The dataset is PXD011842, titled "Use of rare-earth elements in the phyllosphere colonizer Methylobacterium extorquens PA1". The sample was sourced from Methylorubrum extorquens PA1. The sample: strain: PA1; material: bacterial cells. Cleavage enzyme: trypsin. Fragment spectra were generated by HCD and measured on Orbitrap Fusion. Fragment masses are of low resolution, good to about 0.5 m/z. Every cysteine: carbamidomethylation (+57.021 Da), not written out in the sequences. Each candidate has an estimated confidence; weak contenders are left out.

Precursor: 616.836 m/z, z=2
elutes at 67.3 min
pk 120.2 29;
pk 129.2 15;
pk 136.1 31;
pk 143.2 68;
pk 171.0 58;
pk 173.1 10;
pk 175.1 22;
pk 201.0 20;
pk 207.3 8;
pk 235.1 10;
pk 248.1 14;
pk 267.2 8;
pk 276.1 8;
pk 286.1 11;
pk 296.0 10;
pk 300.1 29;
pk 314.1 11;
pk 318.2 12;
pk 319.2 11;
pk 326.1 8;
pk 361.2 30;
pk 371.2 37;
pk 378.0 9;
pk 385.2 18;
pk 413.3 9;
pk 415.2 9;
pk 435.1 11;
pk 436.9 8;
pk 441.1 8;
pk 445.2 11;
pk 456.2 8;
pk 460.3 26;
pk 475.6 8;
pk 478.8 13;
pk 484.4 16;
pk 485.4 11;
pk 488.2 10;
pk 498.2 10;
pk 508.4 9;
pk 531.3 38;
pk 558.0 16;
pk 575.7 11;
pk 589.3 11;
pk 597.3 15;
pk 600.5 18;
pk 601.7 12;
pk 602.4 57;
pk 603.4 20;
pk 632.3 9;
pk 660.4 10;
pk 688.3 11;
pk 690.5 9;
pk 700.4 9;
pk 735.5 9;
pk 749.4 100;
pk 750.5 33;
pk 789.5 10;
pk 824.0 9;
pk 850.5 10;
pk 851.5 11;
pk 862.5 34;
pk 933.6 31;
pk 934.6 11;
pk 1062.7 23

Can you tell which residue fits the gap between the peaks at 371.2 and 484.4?
Between the peaks lies a gap of 113.2, matching leucine or isoleucine (L/I), for which the residue mass is 113.1.

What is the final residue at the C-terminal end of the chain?
Arginine, R.

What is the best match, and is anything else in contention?
AVEALFAAVGER
Confidence: firm

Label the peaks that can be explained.
120.2 -> imm F, 143.2 -> a2, 171.0 -> b2, 175.1 -> y1, 300.1 -> b3, 361.2 -> y3, 371.2 -> b4, 436.9 -> b9++, 456.2 -> a5, 460.3 -> y4, 484.4 -> b5, 531.3 -> y5, 602.4 -> y6, 603.4 -> y6 isotope, 749.4 -> y7, 750.5 -> y7 isotope, 862.5 -> y8, 933.6 -> y9, 934.6 -> y9 isotope, 1062.7 -> y10

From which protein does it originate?
Putative short-chain dehydrogenase/reductase (TK0001_0948, A0A2N9AK64), residues 65 to 76 (not unique: other genes encoding it, 1).

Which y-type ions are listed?
y1, y3, y4, y5, y6, y7, y8, y9 and y10.

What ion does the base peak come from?
Identity of m/z 749.4: y7 - the last 7 residues (FAAVGER), charge 1+.

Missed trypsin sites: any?
Missed cleavages: none.